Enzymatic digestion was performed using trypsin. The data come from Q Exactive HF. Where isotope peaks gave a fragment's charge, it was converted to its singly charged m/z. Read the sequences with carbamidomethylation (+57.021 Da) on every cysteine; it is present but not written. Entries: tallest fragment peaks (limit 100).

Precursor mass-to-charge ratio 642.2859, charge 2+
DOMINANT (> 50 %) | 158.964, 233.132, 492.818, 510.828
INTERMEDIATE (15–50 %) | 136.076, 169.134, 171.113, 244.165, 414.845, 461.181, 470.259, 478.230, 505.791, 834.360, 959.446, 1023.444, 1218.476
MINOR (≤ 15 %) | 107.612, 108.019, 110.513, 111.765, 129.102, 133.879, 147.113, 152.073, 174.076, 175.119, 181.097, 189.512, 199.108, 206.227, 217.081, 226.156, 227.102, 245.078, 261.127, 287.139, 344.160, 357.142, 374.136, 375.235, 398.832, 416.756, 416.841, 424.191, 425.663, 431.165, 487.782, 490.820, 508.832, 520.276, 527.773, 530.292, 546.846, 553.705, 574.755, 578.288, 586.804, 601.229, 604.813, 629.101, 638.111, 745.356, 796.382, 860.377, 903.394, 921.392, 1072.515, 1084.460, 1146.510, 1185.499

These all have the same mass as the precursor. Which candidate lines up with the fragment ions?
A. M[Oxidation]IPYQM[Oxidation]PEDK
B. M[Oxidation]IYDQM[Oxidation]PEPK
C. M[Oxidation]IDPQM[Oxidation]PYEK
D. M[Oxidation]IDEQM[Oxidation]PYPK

Answer: B
Matched fragment ions of the b and y series: 3 for A, 8 for B, 3 for C and 4 for D.

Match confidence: firm
Annotation: 129.102 -> y(1)-H2O, 136.076 -> immonium Y, 147.113 -> y(1), 226.156 -> y(2)-H2O, 233.132 -> a(2), 244.165 -> y(2), 261.127 -> b(2), 374.136 -> internal M[Oxidation]PE, 424.191 -> b(3), 470.259 -> y(4), 745.356 -> y(6), 796.382 -> y(7)-CH4SO, 860.377 -> y(7), 959.446 -> y(8)-CH4SO, 1023.444 -> y(8)